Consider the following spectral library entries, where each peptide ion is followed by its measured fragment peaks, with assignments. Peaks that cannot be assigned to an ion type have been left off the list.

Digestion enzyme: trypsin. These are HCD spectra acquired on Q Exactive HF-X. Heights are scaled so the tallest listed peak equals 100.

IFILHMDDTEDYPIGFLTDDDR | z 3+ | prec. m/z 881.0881
120.08 17 immonium F
136.08 86 immonium Y
175.12 17 y1
183.15 43 internal PI-CO
211.15 19 internal PI
233.17 16 a2
261.16 17 b2
268.17 20 internal PIG
290.15 24 y2
405.18 13 y3
415.24 8 internal PIGF
520.21 9 y4
574.79 50 y10++
621.26 37 y5
624.39 8 b5
656.32 7 y11++
665.81 14 b11++
734.34 33 y6
755.44 7 b6
938.43 100 y8
1051.52 26 y9
1086.55 7 b9
1148.57 68 y10
1215.59 7 b10
1330.62 51 b11
1465.68 7 a12
1493.68 37 b12
Conf.: 99%

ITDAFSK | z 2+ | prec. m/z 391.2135
120.08 23 immonium F
129.10 98 y1-H2O
130.09 57 y1-NH3
147.11 99 y1
187.15 18 a2
197.13 100 b2-H2O
234.15 17 y2
452.26 12 y4
567.28 19 y5
668.33 41 y6
Conf.: 99%

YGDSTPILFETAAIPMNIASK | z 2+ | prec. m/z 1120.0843
136.08 6 immonium Y
183.15 7 internal PI-CO
211.15 9 internal PI
234.15 5 y2
305.19 11 y3
324.23 9 internal PIL
336.12 14 b3
418.27 4 y4
456.23 5 internal IPMN
471.30 4 internal PILF
506.19 9 b5-H2O
524.21 8 b5
527.27 6 internal PMNIA
532.32 5 y5
600.35 6 internal PILFE
701.40 4 internal PILFET
716.33 4 b7-H2O
734.35 4 b7
742.40 3 y7-H2O
743.39 4 y7-NH3
760.41 100 y7
829.42 4 b8-H2O
847.43 5 b8
858.49 5 y16++
858.99 6 y16++ M+1
873.50 14 y8
944.53 15 y9
1015.57 11 y10
1116.62 14 y11
1245.67 15 y12
1392.74 19 y13
1505.82 10 y14
1715.97 11 y16
Conf.: 99%